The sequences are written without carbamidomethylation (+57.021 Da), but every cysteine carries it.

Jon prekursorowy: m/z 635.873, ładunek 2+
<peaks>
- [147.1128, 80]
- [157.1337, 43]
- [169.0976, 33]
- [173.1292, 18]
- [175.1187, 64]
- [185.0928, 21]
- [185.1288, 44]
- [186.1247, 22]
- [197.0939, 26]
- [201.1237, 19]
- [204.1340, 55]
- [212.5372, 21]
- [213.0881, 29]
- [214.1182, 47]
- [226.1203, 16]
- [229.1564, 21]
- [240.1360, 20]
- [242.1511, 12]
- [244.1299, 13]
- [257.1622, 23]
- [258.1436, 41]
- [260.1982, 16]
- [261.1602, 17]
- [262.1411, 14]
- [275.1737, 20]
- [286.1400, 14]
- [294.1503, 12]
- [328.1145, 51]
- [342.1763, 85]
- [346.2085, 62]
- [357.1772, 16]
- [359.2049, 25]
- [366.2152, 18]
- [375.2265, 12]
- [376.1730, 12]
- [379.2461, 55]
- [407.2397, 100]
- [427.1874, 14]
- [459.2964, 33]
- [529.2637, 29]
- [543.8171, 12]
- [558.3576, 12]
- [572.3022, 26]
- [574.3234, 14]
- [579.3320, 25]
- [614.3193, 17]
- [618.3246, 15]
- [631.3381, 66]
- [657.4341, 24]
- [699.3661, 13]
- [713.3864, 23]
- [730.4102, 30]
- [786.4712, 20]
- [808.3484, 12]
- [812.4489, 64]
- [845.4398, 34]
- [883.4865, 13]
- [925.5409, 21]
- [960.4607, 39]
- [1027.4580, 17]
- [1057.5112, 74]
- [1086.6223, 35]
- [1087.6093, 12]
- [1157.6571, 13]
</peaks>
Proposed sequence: IAGDKEVVIAQK (confidence 99%)
Intensity explained: 34%
Bonds covered: 11 of 11
Stretches of unproven order: none
What each peak is:
* 147.1128 = y1
* 275.1737 = y2
* 346.2085 = y3
* 459.2964 = y4
* 558.3576 = y5
* 657.4341 = y6
* 786.4712 = y7
* 1086.6223 = y10
* 543.8171 = y10++
* 1157.6571 = y11
* 579.3320 = y11++
* 185.1288 = b2
* 242.1511 = b3
* 357.1772 = b4
* 614.3193 = b6
* 713.3864 = b7
* 812.4489 = b8
* 925.5409 = b9
* 257.1622 = y2-H2O
* 258.1436 = y2-NH3
* 157.1337 = a2

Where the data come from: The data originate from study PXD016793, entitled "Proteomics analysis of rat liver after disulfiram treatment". Material from Rattus norvegicus was analysed. Conditions of this sample: strain: Sprague-Dawley; material: liver; treatment: disulfiram; dose: 100 mg/kg body weight; medium: standard diet; time: 12 weeks. Cleaved with trypsin. Fragmentation: HCD; instrument: Q Exactive.